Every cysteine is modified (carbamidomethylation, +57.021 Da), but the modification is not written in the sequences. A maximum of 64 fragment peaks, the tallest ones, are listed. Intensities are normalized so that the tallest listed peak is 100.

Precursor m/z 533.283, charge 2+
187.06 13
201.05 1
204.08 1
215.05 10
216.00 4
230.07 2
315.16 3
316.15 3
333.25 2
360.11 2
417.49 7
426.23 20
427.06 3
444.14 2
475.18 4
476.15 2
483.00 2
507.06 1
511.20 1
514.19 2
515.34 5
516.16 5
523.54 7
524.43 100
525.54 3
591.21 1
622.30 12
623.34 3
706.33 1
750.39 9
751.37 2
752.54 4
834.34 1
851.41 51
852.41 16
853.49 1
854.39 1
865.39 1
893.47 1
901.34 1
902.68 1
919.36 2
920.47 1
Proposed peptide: TLTQFDNVK - near certain, 99%
PTMs: none
Elemental formula: C47H76N12O16
Theoretical neutral mass: 1064.5502 Da
Share of listed intensity explained: 77%
Bonds covered: 5 of 8
Protein: Germination protein M (HNR31_000457, A0A7V9Z4C2)
Residues: 169-177
Neutral mass: 1064.551 Da
Peptide ends: one end was not made by the enzyme
Order not shown by the fragments: T1-L2, N7-K9
Matched peaks: 187.06 a2, 215.05 b2, 316.15 b3, 426.23 b4-H2O or y7 2+, 475.18 y4, 524.43 prec-H2O 2+, 622.30 y5, 623.34 y5 isotope, 706.33 b6, 750.39 y6, 751.37 y6 isotope, 851.41 y7, 852.41 y7 isotope

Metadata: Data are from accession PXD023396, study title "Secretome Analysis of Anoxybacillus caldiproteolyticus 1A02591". The sample derives from Thermaerobacillus caldiproteolyticus. Experimental condition: strain: 1A02591; material: culture supernatant (secretome); medium: casein medium (0.3% casein, 0.2% yeast extract, artificial seawater, pH 7.5); time: 12 h growth at 55°C; extract: TCA/acetone precipitated proteins, trypsin digest; genome: JAEILW000000000. Enzyme: trypsin. For these measurements the instrument was LTQ Orbitrap Elite and fragmentation was done by CID. Low-resolution MS/MS; allow 0.5 m/z on fragment masses.